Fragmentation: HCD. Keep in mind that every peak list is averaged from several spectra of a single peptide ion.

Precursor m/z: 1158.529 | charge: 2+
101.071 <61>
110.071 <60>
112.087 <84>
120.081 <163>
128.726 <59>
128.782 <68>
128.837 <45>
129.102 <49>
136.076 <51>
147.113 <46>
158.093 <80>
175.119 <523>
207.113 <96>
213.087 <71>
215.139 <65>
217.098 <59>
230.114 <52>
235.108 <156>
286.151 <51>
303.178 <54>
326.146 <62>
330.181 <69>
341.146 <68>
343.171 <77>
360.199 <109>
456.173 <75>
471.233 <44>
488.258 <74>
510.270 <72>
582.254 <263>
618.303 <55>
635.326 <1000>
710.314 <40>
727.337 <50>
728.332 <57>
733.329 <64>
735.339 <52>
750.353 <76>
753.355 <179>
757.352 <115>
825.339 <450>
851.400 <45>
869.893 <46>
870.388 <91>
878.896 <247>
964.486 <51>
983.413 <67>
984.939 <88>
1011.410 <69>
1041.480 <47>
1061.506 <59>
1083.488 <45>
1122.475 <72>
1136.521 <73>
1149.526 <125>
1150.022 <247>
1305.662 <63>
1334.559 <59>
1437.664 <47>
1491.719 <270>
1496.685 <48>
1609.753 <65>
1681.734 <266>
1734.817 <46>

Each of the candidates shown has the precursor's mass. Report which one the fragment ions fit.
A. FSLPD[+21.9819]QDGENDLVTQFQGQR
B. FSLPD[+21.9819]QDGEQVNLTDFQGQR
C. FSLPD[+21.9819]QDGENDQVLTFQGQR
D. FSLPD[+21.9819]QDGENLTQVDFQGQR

Answer: B, FSLPD[+21.9819]QDGEQVNLTDFQGQR. Matched ions (b and y): 16 for A, 19 for B, 16 for C and 17 for D.

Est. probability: 99%
Peak assignments:
m/z 635.326: y5
m/z 175.119: y1
m/z 825.339: b7
m/z 1491.719: y13
m/z 1681.734: b15
m/z 582.254: b5
m/z 1150.022: precursor-NH3 2+
m/z 120.081: imm F
m/z 235.108: b2
m/z 1149.526: precursor-H2O 2+
m/z 360.199: y3
m/z 207.113: a2
m/z 984.939: y17 2+
m/z 112.087: imm R-NH3
m/z 158.093: y1-NH3
m/z 343.171: y3-NH3
m/z 750.353: y6
m/z 488.258: y4
m/z 1011.410: b9
m/z 330.181: b3-H2O
m/z 983.413: a9
m/z 215.139: internal LT
m/z 733.329: y6-NH3
m/z 1305.662: y11
m/z 101.071: imm Q
m/z 1334.559: b12-H2O
m/z 1061.506: y9-NH3
m/z 217.098: b2-H2O
m/z 618.303: y5-NH3
m/z 303.178: y2
m/z 286.151: y2-NH3
m/z 964.486: y8
m/z 1041.480: y18 2+
m/z 1734.817: y15
m/z 851.400: y7
m/z 471.233: y4-NH3
m/z 710.314: b6